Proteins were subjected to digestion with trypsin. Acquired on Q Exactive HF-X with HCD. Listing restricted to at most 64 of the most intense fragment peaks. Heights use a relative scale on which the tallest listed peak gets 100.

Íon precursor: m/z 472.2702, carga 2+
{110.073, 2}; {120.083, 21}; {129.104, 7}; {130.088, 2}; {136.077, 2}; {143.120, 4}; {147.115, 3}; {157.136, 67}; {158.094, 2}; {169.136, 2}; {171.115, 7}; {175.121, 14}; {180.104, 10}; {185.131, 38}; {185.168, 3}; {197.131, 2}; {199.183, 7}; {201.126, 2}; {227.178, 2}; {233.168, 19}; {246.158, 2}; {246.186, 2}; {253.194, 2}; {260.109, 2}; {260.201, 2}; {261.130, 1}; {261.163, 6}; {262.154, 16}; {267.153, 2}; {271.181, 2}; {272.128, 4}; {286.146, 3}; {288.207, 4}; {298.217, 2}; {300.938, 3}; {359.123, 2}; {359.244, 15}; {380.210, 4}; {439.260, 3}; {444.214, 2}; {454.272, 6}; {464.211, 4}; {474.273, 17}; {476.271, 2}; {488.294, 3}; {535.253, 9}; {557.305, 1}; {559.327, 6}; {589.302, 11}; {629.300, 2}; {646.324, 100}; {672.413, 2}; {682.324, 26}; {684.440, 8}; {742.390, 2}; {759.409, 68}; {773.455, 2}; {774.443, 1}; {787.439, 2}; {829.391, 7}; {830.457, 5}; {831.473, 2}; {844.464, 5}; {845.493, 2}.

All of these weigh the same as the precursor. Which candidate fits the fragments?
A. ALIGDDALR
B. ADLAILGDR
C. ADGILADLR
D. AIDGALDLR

A, ALIGDDALR. For the b and y ions, the match counts are 10 for A, 1 for B, 3 for C and 5 for D.

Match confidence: secure, 99%
Fragment assignments:
143.120  IG-CO internal
157.136  a2
158.094  y1-NH3
171.115  IG internal
175.121  y1
185.131  b2
199.183  LI-CO internal
227.178  LI internal
271.181  y2-NH3
286.146  y5-H2O^2+
288.207  y2
298.217  b3
359.123  GDDA internal
359.244  y3
380.210  y7^2+
474.273  y4
589.302  y5
629.300  y6-NH3
646.324  y6
759.409  y7